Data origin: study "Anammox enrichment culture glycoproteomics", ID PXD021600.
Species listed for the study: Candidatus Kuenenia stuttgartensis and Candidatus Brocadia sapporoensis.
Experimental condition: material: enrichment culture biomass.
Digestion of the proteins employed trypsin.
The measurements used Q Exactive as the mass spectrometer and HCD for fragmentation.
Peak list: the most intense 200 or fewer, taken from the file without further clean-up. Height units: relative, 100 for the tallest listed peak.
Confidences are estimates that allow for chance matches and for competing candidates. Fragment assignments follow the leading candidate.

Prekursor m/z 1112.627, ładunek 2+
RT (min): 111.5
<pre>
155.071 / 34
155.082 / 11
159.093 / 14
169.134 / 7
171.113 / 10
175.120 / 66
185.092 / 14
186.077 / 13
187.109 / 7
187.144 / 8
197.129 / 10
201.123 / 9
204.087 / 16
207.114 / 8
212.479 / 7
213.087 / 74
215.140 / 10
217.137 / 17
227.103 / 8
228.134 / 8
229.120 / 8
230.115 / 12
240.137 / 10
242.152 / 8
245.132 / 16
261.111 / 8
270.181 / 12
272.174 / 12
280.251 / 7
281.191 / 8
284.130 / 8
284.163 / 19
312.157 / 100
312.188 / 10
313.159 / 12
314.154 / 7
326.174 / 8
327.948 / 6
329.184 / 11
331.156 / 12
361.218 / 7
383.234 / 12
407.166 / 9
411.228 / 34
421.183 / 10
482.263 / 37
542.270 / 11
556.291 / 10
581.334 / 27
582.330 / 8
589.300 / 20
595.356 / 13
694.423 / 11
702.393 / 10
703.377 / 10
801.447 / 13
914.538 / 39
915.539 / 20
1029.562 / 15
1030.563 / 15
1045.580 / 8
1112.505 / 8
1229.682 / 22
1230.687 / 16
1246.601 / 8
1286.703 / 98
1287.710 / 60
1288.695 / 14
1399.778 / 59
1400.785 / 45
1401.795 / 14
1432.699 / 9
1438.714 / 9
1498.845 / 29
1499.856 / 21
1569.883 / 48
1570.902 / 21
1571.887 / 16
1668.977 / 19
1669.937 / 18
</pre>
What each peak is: y(1) +R at 175.120; y(5) at 589.300; y(6) +L at 702.393; y(7) +V at 801.447; y(8) +I at 914.538; y(9) +D at 1029.562; y(11) +SL at 1229.682; y(12) +G at 1286.703; y(13) +I at 1399.778; y(14) +V at 1498.845; y(15) +A at 1569.883; y(16) +V at 1668.977; b(2) +ML at 245.132; b(5) +PDV at 556.291; a(2) at 217.137; int. VVA at 270.181; int. PDV at 312.157; int. LPD at 326.174; int. PDVV at 411.228; int. PDVVA at 482.263; int. PDVVAV at 581.334; int. PDV+i at 313.159; y(8)+i at 915.539; y(9)+i at 1030.563; y(11)+i at 1230.687; y(12)+i at 1287.710; y(13)+i at 1400.785; y(13)+2i at 1401.795; y(14)+i at 1499.856
Proposed sequence: MLPDVVAVIGSLDIVLGEIDR
Confidence: 0.99
Formula: C99H170N24O31S
Intensity explained: 59%
Cleavages seen: 13 of 20
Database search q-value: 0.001
From protein: NADH-quinone oxidoreductase subunit D (nuoD, Q1PWG8)
Location: 376-396
Species: Kuenenia stuttgartiensis
Order not fixed by the main ion series: M1-L2, P3-V5, S11-L12, G17-D20